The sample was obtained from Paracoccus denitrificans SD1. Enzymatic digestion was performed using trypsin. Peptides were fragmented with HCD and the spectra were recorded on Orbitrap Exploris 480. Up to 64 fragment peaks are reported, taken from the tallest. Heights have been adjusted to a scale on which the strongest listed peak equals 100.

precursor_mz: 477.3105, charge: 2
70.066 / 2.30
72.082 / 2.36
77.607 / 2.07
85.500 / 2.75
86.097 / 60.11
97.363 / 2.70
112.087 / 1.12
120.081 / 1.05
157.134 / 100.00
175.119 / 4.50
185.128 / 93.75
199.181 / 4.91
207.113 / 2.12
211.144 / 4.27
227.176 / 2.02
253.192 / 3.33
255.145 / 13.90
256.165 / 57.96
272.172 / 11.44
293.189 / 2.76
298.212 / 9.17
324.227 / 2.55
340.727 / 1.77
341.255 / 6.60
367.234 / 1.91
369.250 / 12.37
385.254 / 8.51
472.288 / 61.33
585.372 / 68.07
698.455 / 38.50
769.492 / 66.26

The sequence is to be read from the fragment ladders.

With m/z 477.3105 and charge 2+, the precursor has a neutral mass of 952.606 Da.

The y-ion series, read from the C-terminus, with a start of 19.018 (water plus a proton):
y1 175.119: +156.101 = R
y2 272.172: +97.053 = P
y3 385.254: +113.082 = L/I
y4 472.288: +87.034 = S
y5 585.372: +113.084 = L/I
y6 698.455: +113.083 = L/I
y7 769.492: +71.037 = A
Subtracting the last y ion from MH+: 184.12 = a gap consistent with A + L/I

From the N-terminus, the b series, with one proton (1.007) as its origin:
b2 185.128: +184.121 = a gap consistent with A + L/I
b3 256.165: +71.037 = A
b4 369.250: +113.085 = L/I

That gives <184.121>ALLSLPR; these steps do not settle the rest. Leu and Ile weigh the same, so both are written L.

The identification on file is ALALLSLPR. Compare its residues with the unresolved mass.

AL accounts for the 184.121 gap (calc. 184.121).
The whole peptide comes to 952.607 Da, against 952.606 measured.

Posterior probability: 0.99
Fragment assignments: 70.066 is immonium P; 86.097 is immonium L/I; 112.087 is immonium R-NH3; 157.134 is a2; 175.119 is y1; 185.128 is b2; 199.181 is internal LL-CO; 211.144 is internal LP; 227.176 is internal LL; 255.145 is y2-NH3; 256.165 is b3; 272.172 is y2; 293.189 is y5++; 298.212 is internal LAL; 340.727 is y6-H2O++; 341.255 is a4; 369.250 is b4; 385.254 is y3; 472.288 is y4; 585.372 is y5; 698.455 is y6; 769.492 is y7